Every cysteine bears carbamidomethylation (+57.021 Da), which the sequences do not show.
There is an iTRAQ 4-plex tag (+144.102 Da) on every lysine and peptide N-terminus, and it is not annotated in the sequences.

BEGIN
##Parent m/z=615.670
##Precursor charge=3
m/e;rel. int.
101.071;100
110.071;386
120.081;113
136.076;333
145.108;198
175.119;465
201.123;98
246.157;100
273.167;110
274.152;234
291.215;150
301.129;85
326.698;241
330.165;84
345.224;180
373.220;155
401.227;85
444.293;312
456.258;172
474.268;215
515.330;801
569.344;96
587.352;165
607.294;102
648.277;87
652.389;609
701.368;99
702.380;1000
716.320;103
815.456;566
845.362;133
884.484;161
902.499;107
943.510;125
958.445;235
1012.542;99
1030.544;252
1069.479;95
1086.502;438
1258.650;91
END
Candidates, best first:
1) EVTLDLSQYHAVAVR | 99%
Monoisotopic mass: 1843.9914 Da; Explained intensity: 81%; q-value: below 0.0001; Protein: Sulfhydryl oxidase 1 (Qsox1, Q8BND5); Taxon: Mus musculus; Measured neutral mass: 1843.988 Da
Identified fragments: 101.07 -> immonium Q, 110.07 -> immonium H, 136.08 -> immonium Y, 145.11 -> tag ion, 175.12 -> y1, 201.12 -> internal VT, 246.16 -> a1, 274.15 -> b1, 301.13 -> internal YH, 326.70 -> y6++, 330.17 -> internal TLD, 345.22 -> y3, 373.22 -> b2, 444.29 -> y4, 456.26 -> b3-H2O, 474.27 -> b3, 515.33 -> y5, 569.34 -> b4-H2O, 587.35 -> b4, 652.39 -> y6, 702.38 -> b5, 815.46 -> b6, 884.48 -> b7-H2O, 902.50 -> b7, 943.51 -> y8, 1012.54 -> b8-H2O, 1030.54 -> b8, 1258.65 -> y11

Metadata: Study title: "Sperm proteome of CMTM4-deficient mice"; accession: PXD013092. Sample: Mus musculus. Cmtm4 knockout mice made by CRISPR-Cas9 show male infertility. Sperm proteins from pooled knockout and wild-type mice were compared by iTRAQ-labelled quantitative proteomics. Experimental condition: material: sperm; itraq mix: Cmtm4 knockout and wild type. Peptides were generated by digestion with trypsin. Instrument | Q Exactive.